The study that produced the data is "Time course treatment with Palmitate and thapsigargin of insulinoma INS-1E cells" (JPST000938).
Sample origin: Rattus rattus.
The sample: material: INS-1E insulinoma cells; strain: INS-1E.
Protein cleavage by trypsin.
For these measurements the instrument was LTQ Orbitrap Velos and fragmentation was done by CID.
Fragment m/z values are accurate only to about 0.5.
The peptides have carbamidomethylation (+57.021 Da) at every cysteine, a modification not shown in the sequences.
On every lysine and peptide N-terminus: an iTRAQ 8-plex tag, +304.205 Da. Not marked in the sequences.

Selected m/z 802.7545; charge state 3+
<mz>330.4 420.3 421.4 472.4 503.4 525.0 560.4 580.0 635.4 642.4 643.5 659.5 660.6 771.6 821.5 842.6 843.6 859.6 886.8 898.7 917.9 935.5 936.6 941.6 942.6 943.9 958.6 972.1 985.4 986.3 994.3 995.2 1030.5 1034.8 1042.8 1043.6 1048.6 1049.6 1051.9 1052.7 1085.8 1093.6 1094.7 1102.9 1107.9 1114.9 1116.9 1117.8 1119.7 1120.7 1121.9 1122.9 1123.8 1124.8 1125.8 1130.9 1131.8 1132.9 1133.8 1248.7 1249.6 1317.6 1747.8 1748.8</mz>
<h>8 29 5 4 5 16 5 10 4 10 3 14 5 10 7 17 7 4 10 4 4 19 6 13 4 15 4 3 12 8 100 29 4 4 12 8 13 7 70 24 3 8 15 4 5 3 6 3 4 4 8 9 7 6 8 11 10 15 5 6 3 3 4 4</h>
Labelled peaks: 659.5: y_6, 330.4: y_6^2+, 859.6: y_8 +AE, 958.6: y_9 +V, 580.0: y_11^2+ +SL, 886.8: y_17^2+, 943.9: y_18^2+ +N, 994.3: y_19^2+ +T, 420.3: b_1 +D, 635.4: b_3 +TN, 821.5: b_5 +GE, 935.5: b_6 +N, 1048.6: b_7 +I, 525.0: b_7^2+, 1119.7: b_8 +A, 1248.7: b_9 +E, 1747.8: b_14, 1116.9: b_19^2+, 472.4: y_4-17, 642.4: y_6-17, 771.6: y_7-17, 842.6: y_8-17, 941.6: y_9-17, 503.4: b_2-18, 1030.5: b_7-18, 1317.6: b_10-18, 985.4: y_19-18^2+ or y_19-17^2+, 421.4: b_1 13C, 643.5: y_6-17 13C, 660.6: y_6 13C, 843.6: y_8-17 13C, 936.6: b_6 13C, 942.6: y_9-17 13C, 1049.6: b_7 13C, 1249.6: b_9 13C, 1748.8: b_14 13C
What it could be:
1. DTNGENIAESLVAEGLASRR, confident
Modified residues: only the fixed ones | Chemical formula: C92[13C]7H168N31[15N]O37 | Monoisotopic mass: 2405.2453 Da | Error: -1.5 ppm | Backbone bonds with an ion: 12 of 19